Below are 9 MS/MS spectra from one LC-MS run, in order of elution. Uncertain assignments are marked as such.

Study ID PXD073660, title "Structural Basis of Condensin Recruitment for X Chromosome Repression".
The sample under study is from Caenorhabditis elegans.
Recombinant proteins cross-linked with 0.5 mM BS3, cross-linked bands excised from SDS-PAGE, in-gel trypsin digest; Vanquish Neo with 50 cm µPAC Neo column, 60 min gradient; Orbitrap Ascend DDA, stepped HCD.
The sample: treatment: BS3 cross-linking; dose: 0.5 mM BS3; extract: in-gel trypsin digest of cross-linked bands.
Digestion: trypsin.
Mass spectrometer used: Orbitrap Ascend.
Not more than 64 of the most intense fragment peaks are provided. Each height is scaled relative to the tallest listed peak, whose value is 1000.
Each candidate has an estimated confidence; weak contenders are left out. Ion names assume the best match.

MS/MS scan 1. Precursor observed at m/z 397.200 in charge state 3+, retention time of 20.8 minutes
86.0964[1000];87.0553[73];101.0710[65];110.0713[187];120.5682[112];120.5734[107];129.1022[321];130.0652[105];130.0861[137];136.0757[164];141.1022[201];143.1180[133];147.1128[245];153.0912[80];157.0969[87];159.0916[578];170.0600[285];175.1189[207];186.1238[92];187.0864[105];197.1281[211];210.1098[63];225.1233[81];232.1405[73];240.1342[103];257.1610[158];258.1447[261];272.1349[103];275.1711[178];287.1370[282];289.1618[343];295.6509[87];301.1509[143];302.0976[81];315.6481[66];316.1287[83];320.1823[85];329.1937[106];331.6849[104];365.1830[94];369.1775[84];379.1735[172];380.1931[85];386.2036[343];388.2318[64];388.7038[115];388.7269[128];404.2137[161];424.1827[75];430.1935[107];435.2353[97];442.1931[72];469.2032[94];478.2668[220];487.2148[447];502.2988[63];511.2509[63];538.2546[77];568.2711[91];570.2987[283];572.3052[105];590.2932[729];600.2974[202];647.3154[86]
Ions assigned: {"147.1128": "y1", "275.1711": "y2", "404.2137": "y3", "590.2932": "y4", "295.6509": "y4++", "186.1238": "b1", "301.1509": "b2", "430.1935": "b3", "487.2148": "b4", "600.2974": "b5", "129.1022": "y1-H2O", "130.0861": "y1-NH3", "257.1610": "y2-H2O", "258.1447": "y2-NH3", "386.2036": "y3-H2O", "287.1370": "y4-NH3++", "469.2032": "b4-H2O", "572.3052": "a5", "302.0976": "internal DEG", "316.1287": "internal WE", "86.0964": "immonium L/I", "101.0710": "immonium Q", "159.0916": "immonium W"}
Candidate peptides:
1. [Carbamidomethyl]-KDEGIWEQK (60%)
2. K[Carbamidomethyl]DEGIWEQK (25%)
3. none of these (15%)
The site of the modification is ambiguous.
Neutral mass: 1188.578 Da

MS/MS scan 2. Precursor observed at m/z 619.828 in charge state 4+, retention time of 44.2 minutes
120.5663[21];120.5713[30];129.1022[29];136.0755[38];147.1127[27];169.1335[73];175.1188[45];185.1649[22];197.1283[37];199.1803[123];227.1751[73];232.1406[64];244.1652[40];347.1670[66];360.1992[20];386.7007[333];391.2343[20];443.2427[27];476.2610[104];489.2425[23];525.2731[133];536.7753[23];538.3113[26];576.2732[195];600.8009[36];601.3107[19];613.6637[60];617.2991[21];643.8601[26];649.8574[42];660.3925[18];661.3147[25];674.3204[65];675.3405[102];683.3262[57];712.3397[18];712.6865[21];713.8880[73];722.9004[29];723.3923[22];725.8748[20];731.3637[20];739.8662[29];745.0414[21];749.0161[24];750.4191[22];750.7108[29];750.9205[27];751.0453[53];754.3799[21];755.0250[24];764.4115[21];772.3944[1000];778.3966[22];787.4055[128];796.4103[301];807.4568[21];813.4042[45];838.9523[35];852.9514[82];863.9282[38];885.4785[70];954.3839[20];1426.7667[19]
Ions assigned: none made
Candidate peptides: not identified
Neutral mass: 2475.283 Da

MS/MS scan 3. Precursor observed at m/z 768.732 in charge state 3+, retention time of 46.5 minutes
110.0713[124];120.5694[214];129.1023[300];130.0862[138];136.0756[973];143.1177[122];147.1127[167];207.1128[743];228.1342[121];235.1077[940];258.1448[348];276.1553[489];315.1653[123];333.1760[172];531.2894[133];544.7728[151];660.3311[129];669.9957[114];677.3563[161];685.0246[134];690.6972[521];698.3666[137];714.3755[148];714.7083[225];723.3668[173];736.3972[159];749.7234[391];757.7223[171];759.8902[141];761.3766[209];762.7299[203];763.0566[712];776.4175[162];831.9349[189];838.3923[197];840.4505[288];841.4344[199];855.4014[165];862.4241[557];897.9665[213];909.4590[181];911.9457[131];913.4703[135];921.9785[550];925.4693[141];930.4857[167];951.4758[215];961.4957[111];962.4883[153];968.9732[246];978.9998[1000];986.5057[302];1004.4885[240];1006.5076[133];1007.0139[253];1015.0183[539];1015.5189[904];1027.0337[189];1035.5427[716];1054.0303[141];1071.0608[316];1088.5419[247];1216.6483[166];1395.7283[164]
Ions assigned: {"147.1127": "y1", "276.1553": "y2", "723.3668": "y5", "838.3923": "y6", "951.4758": "y7", "1088.5419": "y8", "544.7728": "y8++", "1395.7283": "y11", "698.3666": "y11++", "776.4175": "y12++", "840.4505": "y13++", "921.9785": "y14++", "978.9998": "y15++", "1035.5427": "y16++", "690.6972": "y16+++", "1071.0608": "y17++", "714.3755": "y17+++", "235.1077": "b2", "909.4590": "b7", "1006.5076": "b8", "1216.6483": "b10", "677.3563": "b11++", "1015.0183": "b16++", "129.1023": "y1-H2O", "130.0862": "y1-NH3", "258.1448": "y2-H2O", "831.9349": "y13-NH3++", "913.4703": "y14-NH3++", "1027.0337": "y16-NH3++", "207.1128": "a2", "762.7299": "prec-H2O+++", "763.0566": "prec-NH3+++", "228.1342": "internal LN", "110.0713": "immonium H", "136.0756": "immonium Y", "714.7083": "y17+++ iso1", "1015.5189": "b16++ iso1"}
Candidate peptides:
1. YALNYQRPPLHIDK[Carbamidomethyl]FDEK (50%)
2. YALNYQRPPLHIDKFD[Carbamidomethyl]EK (20%)
3. none of these (30%)
The site of the modification is ambiguous.
Neutral mass: 2303.174 Da

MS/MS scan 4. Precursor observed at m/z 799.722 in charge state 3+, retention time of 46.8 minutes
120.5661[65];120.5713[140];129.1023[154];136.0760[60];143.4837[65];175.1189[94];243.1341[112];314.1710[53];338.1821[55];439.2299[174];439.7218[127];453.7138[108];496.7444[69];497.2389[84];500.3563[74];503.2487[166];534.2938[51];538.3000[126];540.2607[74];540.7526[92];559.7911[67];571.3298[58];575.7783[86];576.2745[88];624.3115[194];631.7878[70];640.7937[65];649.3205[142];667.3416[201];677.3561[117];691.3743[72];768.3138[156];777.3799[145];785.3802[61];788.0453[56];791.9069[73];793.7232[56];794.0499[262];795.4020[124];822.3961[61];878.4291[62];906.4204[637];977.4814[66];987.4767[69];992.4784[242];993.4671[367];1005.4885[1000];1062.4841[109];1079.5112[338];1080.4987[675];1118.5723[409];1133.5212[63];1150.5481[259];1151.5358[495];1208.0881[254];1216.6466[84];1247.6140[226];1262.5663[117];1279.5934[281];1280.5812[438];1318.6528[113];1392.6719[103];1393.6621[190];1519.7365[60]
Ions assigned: {"175.1189": "y1", "338.1821": "y2", "439.2299": "y3", "538.3000": "y4", "667.3416": "y5", "795.4020": "y6", "878.4291": "y7", "439.7218": "y7++", "992.4784": "y8", "496.7444": "y8++", "1079.5112": "y9", "540.2607": "y9++", "1150.5481": "y10", "575.7783": "y10++", "1279.5934": "y11", "1392.6719": "y12", "534.2938": "b4", "649.3205": "b5", "777.3799": "b6", "906.4204": "b7", "453.7138": "b7++", "1005.4885": "b8", "503.2487": "b8++", "1118.5723": "b9", "559.7911": "b9++", "1247.6140": "b10", "624.3115": "b10++", "1318.6528": "b11", "1519.7365": "b13", "1062.4841": "y9-NH3", "1133.5212": "y10-NH3", "1262.5663": "y11-NH3", "631.7878": "y11-NH3++", "987.4767": "b8-H2O", "793.7232": "prec-H2O+++", "794.0499": "prec-NH3+++", "243.1341": "internal EL", "314.1710": "internal IEA", "136.0760": "immonium Y", "576.2745": "y10++ iso1"}
Candidate peptides:
1. KYELDQEVIEASNT[Dehydrated]QEVTYR (90%)
Modified residues: dehydration on T14
Cleavages seen: 16 of 19
Neutral mass: 2396.144 Da

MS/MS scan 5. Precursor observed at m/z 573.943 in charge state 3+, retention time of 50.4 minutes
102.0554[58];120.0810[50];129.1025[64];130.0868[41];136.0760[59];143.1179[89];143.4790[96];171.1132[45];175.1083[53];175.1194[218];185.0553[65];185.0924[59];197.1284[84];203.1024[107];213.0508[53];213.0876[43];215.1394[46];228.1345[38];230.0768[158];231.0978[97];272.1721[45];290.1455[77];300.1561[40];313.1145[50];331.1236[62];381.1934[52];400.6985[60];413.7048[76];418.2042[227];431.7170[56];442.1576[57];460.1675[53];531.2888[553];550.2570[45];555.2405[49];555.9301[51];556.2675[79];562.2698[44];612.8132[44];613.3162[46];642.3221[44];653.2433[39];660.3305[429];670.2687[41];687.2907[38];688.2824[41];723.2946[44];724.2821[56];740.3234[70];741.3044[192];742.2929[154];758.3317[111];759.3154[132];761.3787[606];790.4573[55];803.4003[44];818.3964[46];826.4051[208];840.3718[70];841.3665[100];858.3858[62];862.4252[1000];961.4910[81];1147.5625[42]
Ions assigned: {"175.1194": "y1", "290.1455": "y2", "418.2042": "y3", "531.2888": "y4", "660.3305": "y5", "761.3787": "y6", "381.1934": "y6++", "862.4252": "y7", "431.7170": "y7++", "961.4910": "y8", "1147.5625": "y10", "230.0768": "b2", "331.1236": "b3", "460.1675": "b4", "688.2824": "b6", "759.3154": "b7", "858.3858": "b8", "642.3221": "y5-H2O", "213.0508": "b2-NH3", "313.1145": "b3-H2O", "442.1576": "b4-H2O", "555.2405": "b5-H2O", "670.2687": "b6-H2O", "741.3044": "b7-H2O", "742.2929": "b7-NH3", "840.3718": "b8-H2O", "143.1179": "internal AV-CO", "171.1132": "internal AV", "175.1083": "internal TT-CO", "185.0924": "internal TT-H2O", "203.1024": "internal TT", "213.0876": "internal TE-H2O", "231.0978": "internal TE", "300.1561": "internal LN[Deamidated]A", "102.0554": "immonium E"}
Candidate peptides:
1. DNTELN[Deamidated]AVTTELQDR (85%)
2. none of these (15%)
Modified residues: deamidation on N6
Cleavages seen: 13 of 14
Neutral mass: 1718.807 Da

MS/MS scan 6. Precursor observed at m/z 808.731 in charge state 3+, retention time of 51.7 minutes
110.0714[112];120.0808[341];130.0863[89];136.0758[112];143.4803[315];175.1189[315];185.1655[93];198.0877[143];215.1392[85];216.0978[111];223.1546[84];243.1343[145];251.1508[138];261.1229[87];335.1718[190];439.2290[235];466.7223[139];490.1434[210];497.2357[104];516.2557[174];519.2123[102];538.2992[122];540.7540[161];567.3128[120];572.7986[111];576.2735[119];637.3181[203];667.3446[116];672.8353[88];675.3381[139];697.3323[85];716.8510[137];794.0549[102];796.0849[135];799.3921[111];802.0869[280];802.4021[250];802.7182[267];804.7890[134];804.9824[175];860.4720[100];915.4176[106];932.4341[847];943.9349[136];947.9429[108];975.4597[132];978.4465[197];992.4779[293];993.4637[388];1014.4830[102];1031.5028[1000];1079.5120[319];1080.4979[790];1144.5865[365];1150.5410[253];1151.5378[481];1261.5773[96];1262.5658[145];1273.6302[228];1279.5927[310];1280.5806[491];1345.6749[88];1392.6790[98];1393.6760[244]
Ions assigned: none made
Candidate peptides: no confident match
Neutral mass: 2423.171 Da

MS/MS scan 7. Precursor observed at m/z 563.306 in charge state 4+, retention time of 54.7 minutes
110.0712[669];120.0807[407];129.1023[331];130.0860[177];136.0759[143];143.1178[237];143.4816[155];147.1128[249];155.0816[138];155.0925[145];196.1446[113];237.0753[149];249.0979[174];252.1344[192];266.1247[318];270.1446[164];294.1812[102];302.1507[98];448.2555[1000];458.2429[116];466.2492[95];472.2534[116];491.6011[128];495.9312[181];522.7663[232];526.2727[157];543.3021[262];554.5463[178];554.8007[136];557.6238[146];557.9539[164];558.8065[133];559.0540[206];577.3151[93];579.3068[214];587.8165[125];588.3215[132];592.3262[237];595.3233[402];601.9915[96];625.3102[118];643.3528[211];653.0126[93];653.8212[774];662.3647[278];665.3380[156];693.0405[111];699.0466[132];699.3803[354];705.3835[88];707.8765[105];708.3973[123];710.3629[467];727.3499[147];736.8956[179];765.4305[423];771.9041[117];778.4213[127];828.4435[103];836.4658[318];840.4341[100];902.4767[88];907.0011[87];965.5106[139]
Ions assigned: {"147.1128": "y1", "294.1812": "y2", "448.2555": "y4", "595.3233": "y5", "765.4305": "y7", "836.4658": "y8", "965.5106": "y9", "736.8956": "y13++", "491.6011": "y13+++", "907.0011": "y16++", "662.3647": "y18+++", "266.1247": "b2", "665.3380": "b6", "778.4213": "b7", "458.2429": "b8++", "522.7663": "b9++", "579.3068": "b10++", "643.3528": "b11++", "707.8765": "b12++", "472.2534": "b12+++", "495.9312": "b13+++", "771.9041": "b14++", "828.4435": "b15++", "653.0126": "b18+++", "129.1023": "y1-H2O", "130.0860": "y1-NH3", "249.0979": "b2-NH3", "558.8065": "prec-H2O++++", "559.0540": "prec-NH3++++", "155.0816": "internal PG", "302.1507": "internal FPG", "110.0712": "immonium H", "120.0807": "immonium F"}
Candidate peptides:
1. HQATAK[Formyl]LHELKEAGLFPGFK (85%)
2. none of these (15%)
Modified residues: formylation on K6
Cleavages seen: 15 of 19
Neutral mass: 2249.195 Da

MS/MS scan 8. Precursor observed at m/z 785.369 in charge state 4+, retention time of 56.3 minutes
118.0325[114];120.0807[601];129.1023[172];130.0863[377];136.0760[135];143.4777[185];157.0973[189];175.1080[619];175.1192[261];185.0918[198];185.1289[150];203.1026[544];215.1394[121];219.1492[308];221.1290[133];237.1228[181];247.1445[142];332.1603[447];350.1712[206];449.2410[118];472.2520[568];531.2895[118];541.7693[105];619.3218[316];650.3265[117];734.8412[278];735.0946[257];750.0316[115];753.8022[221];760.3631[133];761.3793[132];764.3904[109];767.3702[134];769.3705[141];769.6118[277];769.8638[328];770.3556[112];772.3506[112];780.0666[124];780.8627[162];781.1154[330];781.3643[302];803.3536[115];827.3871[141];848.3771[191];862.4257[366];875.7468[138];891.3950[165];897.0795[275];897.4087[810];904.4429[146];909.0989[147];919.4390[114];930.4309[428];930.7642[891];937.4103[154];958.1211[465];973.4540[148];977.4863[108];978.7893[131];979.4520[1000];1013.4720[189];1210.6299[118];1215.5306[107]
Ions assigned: {"175.1192": "y1", "472.2520": "y4", "619.3218": "y5", "541.7693": "y9++", "803.3536": "y14++", "772.3506": "y20+++", "1215.5306": "y21++", "848.3771": "y22+++", "897.4087": "y23+++", "930.4309": "y24+++", "979.4520": "y25+++", "734.8412": "y25++++", "203.1026": "b2", "350.1712": "b3", "449.2410": "b4", "977.4863": "y8-H2O", "185.0918": "b2-H2O", "332.1603": "b3-H2O", "175.1080": "a2", "769.3705": "prec-CH4SO++++", "780.8627": "prec-H2O++++", "781.1154": "prec-NH3++++", "219.1492": "internal FV-CO", "247.1445": "internal FV", "120.0807": "immonium F", "735.0946": "y25++++ iso1", "781.3643": "prec-NH3++++ iso1", "930.7642": "y24+++ iso1"}
Candidate peptides:
1. TTFVFLDHLKDTDTSGM[Dioxidation]DSTM[Oxidation]KFPAER (35%)
2. none of these (65%)
Neutral mass: 3137.447 Da

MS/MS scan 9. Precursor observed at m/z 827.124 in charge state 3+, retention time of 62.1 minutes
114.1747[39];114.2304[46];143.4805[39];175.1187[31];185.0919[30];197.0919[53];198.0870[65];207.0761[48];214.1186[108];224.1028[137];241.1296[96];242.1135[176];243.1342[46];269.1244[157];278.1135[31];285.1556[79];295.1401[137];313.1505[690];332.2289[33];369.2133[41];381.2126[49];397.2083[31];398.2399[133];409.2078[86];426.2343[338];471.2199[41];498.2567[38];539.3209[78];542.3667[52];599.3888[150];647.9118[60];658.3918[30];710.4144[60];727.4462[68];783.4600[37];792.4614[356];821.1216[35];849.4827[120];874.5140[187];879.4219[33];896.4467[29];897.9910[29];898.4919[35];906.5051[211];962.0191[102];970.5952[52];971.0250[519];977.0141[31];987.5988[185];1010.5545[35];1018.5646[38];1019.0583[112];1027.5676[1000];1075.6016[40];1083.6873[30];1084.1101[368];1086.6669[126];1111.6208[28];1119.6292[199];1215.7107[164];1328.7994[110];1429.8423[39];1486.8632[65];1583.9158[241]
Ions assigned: none made
Candidate peptides: unknown
Neutral mass: 2478.350 Da